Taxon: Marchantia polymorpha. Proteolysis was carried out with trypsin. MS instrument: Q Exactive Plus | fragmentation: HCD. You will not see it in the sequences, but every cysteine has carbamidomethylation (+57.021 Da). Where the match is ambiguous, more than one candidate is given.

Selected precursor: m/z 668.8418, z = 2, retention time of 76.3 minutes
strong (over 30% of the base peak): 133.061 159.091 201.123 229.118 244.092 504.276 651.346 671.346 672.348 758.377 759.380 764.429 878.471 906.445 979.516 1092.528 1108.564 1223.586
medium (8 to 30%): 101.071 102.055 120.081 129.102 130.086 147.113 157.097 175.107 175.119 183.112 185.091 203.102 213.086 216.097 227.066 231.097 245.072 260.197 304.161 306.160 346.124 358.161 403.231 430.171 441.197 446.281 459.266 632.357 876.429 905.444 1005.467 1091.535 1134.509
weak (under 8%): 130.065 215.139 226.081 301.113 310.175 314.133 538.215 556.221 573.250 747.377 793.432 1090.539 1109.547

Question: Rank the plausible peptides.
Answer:
#1 LDETNLFTVER (prob. 0.99)

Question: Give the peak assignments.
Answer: 102.055 [E immonium], 120.081 [F immonium], 175.119 [y1], 201.123 [a2], 229.118 [b2], 304.161 [y2], 346.124 [internal DET], 358.161 [b3], 403.231 [y3], 441.197 [b4-H2O], 504.276 [y4], 556.221 [b5-NH3], 573.250 [b5], 651.346 [y5], 764.429 [y6], 878.471 [y7], 979.516 [y8], 1091.535 [y9-NH3], 1108.564 [y9], 1223.586 [y10]
Probably mixed in: DQWFSPDINGR, charge 2, m/z 667.81; its peaks: 244.092 [b2], 430.171 [b3], 459.266 [y4], 671.346 [y6], 758.377 [y7], 905.444 [y8]